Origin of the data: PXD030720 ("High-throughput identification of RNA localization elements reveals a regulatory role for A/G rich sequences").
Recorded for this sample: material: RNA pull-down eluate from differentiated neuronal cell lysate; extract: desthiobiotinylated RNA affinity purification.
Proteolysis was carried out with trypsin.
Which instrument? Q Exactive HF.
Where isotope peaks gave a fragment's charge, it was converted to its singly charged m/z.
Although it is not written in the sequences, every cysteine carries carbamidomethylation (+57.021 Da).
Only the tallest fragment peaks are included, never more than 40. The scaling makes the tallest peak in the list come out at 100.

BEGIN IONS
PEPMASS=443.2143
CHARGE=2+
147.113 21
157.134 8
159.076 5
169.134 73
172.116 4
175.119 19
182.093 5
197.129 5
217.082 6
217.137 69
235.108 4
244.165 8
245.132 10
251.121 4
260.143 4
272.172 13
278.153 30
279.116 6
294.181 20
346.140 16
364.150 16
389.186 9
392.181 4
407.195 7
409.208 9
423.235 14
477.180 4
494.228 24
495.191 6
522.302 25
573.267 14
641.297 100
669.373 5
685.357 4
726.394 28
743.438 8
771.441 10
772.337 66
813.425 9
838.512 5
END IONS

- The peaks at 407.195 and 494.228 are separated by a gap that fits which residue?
  The peaks are 87.033 apart, matching serine (S) with residue mass 87.032.

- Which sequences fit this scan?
  IMFSEMK, probable, 95%

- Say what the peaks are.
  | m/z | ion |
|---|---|
| 147.113 | y(1) |
| 217.082 | internal-SE |
| 217.137 | a(2) |
| 235.108 | internal-FS |
| 245.132 | b(2) |
| 251.121 | internal-MF-CO |
| 260.143 | y(2)-H2O |
| 278.153 | y(2) |
| 279.116 | internal-MF |
| 346.140 | internal-FSE-H2O |
| 364.150 | internal-FSE |
| 389.186 | y(3)-H2O |
| 407.195 | y(3) |
| 494.228 | y(4) |
| 495.191 | internal-MFSE |
| 641.297 | y(5) |
| 772.337 | y(6) |

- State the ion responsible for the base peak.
  m/z 641.297 = y(5); the last 5 residues (FSEMK), charge 1+.

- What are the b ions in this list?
  b2.

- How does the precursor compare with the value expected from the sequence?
  Taking 443.2141 as the calculated m/z, the error equals +0.5 ppm.